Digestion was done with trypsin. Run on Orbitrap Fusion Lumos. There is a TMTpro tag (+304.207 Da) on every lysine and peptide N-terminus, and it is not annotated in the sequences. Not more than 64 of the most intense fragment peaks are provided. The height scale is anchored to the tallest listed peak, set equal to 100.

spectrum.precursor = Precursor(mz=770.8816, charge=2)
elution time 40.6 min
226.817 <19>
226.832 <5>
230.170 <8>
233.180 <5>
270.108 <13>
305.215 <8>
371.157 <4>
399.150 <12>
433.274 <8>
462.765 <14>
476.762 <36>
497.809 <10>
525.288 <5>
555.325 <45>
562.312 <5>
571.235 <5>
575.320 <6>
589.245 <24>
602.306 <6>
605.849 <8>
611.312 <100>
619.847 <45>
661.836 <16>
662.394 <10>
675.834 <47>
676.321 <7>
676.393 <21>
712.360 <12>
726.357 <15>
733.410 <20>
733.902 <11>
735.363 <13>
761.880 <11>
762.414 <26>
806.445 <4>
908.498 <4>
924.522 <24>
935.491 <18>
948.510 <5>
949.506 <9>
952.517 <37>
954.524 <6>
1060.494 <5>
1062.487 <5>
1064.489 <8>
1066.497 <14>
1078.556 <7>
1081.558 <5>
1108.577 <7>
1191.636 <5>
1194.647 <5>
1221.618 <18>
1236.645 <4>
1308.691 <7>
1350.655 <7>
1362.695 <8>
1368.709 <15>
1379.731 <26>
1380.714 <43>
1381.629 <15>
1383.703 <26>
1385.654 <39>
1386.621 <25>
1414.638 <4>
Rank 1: RFGGTEPGDETA [0.90]
PTMs: only the fixed ones
Molecular formula: C59[13C]7H102N16[15N]2O24
Calculated monoisotopic mass: 1539.7490 Da
Intensity explained: 39%
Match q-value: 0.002
Residues the ladder does not order: R1-E6, G8-D9
Fragment assignments: int(PGD) (270.108) | tag ion (305.215) | int(EPGD) (399.150) | b6^2 (476.762) | b7^2 (525.288) | y6-H2O (571.235) | y6 (589.245) | b9-H2O^2 (602.306) | b9^2 (611.312) | b10^2 (675.834) | b11^2 (726.357) | precursor-H2O^2 (761.880) | b5-NH3 (806.445) | a6 (924.522) | b6-NH3 (935.491) | b6 (952.517) | b9 (1221.618) | b10 (1350.655)